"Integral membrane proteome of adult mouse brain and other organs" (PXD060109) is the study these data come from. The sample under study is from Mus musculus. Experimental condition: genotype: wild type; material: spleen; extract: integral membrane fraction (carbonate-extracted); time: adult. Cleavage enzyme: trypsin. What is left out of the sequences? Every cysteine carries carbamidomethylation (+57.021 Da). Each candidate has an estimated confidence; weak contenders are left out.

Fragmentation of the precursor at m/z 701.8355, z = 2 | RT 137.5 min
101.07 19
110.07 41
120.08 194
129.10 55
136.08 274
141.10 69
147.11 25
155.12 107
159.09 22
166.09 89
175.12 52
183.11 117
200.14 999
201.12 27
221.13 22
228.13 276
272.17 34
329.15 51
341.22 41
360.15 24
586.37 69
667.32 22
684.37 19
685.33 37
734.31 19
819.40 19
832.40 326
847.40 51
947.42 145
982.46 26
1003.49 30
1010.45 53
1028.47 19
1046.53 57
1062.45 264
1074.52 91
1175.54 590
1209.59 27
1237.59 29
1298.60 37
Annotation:
y1+ 166.09
y2+ 329.15
y5+ 685.33
y6+ 832.40
y7+ 947.42
y8+ 1062.45
y9+ 1175.54
b2+ 228.13
b3+ 341.22
b8+ 1003.49
b9+ 1074.52
b10+ 1237.59
y5-H2O+ 667.32
a2+ 200.14
a9+ 1046.53
a10+ 1209.59
immonium F 120.08
immonium Y 136.08
Top hit: NILDDFREAYF
Est. probability: 99%
Mods: none; Elemental formula: C65H91N15O20; Calculated monoisotopic mass: 1401.6565 Da; Precursor mass error: -0.0 ppm; Intensity explained: 79%; From protein: Dolichyl-diphosphooligosaccharide--protein glycosyltransferase subunit STT3B (Stt3b, Q3TDQ1); Residues: 576-586; Termini: one end was not made by the enzyme